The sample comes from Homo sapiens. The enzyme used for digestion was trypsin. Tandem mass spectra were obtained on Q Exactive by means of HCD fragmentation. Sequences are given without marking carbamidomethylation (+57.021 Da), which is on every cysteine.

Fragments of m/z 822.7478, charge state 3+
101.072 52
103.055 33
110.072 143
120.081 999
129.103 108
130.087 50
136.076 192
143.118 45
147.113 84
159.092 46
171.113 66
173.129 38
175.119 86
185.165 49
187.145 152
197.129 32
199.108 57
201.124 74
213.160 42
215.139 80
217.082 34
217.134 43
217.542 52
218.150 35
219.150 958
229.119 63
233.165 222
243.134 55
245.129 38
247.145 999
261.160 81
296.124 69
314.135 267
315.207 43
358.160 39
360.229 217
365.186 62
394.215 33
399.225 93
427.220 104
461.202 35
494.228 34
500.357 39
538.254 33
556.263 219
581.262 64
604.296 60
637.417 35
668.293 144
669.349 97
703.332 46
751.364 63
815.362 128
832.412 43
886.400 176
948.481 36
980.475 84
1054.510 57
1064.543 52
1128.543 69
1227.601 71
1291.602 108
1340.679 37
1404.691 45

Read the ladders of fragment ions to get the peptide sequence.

Precursor m/z = 822.7478, charge = 3+, neutral mass = 2465.222 Da.

Start at 19.018 (water plus a proton) and follow the y series from the C-terminus:
y1 147.113: +128.095 = K
y2 218.150: +71.037 = A
y3 365.186: +147.036 = M(+15.99)
y4 494.228: +129.042 = E
y5 581.262: +87.034 = S
y6 668.293: +87.031 = S
y7 815.362: +147.069 = F
y8 886.400: +71.038 = A
y(n) 1128.543: +242.143 = a gap that fits E + L/I, or K + N (order open)
y(n) 1291.602: +163.059 = Y
y(n) 1404.691: +113.089 = L/I
From the last y ion to the whole peptide (MH+): 1061.54 = residues left unassigned

b ions, from the N-terminus, starting at a proton (1.007):
b2 247.145: +246.138 = a gap that fits F + V (order open)
b3 360.229: +113.084 = L/I

Given the precursor mass, the b ion at 360.229 and the y ion at 1404.691 break bonds that are 702.32 apart: residues left unassigned

The steps fix (246.138 Da)L(702.32 Da)LY(242.143 Da)AFSSEM(ox)AK, where a mass stands for residues that they leave open. L = Leu or Ile.

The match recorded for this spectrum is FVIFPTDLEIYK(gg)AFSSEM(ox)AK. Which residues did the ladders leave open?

246.138 = FV (calculated 246.137)
702.32 = FPTDLE (calculated 702.322)
242.143 = K(gg) (calculated 242.138)
The whole peptide comes to 2465.219 Da, against 2465.222 measured.

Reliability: 99%
Peak identities: 120.081: Imm-F | 129.103: y1-H2O+ | 130.087: y1-NH3+ | 136.076: Imm-Y | 147.113: y1+ | 171.113: PT-CO internal | 185.165: VI-CO internal | 199.108: PT internal | 201.124: y2-NH3+ | 213.160: VI internal | 215.139: LE-CO internal | 217.082: TD internal | 217.134: FP-CO internal | 218.150: y2+ | 219.150: a2+ | 229.119: DL internal | 233.165: IF-CO internal | 243.134: LE internal | 245.129: FP internal | 247.145: b2+ | 261.160: IF internal | 296.124: PTD-H2O internal | 314.135: PTD internal | 358.160: DLE internal | 360.229: b3+ | 365.186: y3+ | 427.220: PTDL internal | 461.202: FPTD internal | 494.228: y4+ | 556.263: y9-NH3++ | 581.262: y5+ | 604.296: y6-CH4SO+ | 668.293: y6+ | 669.349: PTDLEI internal | 751.364: y7-CH4SO+ | 815.362: y7+ | 886.400: y8+ | 948.481: y16-CH4SO++ | 980.475: y16++ | 1064.543: y9-CH4SO+ | 1128.543: y9+ | 1227.601: y10-CH4SO+ | 1291.602: y10+ | 1340.679: y11-CH4SO+ | 1404.691: y11+